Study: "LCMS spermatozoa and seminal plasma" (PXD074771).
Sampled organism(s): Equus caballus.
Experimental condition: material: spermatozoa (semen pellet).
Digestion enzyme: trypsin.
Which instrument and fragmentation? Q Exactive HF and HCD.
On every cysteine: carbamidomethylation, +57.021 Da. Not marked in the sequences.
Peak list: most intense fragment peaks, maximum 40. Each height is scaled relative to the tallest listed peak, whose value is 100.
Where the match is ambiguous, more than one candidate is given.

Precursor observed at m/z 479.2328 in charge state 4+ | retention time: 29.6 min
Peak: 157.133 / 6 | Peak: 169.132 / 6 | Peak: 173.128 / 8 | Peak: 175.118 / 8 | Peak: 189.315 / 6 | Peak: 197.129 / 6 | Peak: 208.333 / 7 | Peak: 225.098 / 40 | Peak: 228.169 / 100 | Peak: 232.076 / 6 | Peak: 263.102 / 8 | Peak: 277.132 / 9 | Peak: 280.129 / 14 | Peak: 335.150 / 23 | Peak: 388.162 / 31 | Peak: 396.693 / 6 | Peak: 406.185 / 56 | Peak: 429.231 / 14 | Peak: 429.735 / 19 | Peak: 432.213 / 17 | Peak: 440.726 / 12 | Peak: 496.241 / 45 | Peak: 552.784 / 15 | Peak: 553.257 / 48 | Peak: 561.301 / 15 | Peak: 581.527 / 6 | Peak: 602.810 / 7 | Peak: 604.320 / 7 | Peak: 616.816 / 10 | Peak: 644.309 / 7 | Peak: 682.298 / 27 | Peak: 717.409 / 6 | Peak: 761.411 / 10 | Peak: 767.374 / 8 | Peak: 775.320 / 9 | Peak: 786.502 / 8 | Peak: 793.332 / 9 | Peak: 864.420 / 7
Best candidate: SHYPGLHAQLQEFACR
P(correct): 99%
Mods: only the fixed ones
Formula: C84H124N26O24S
Monoisotopic mass: 1912.9003 Da
Error: +1.0 ppm
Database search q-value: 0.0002
Protein: alpha-mannosidase (MAN2C1, F6YTG8)
Precursor neutral mass: 1912.902 Da
Fragment matches: 175.118 -> y1 | 225.098 -> b2 | 232.076 -> internal-AC | 277.132 -> y4²⁺ | 335.150 -> y2 | 388.162 -> b3 | 396.693 -> b7²⁺ | 406.185 -> y3 | 432.213 -> b8²⁺ | 496.241 -> b9²⁺ | 552.784 -> b10²⁺ | 553.257 -> y4 | 604.320 -> internal-PGLHAQ | 616.816 -> b11²⁺ | 682.298 -> y5 | 793.332 -> y6-NH3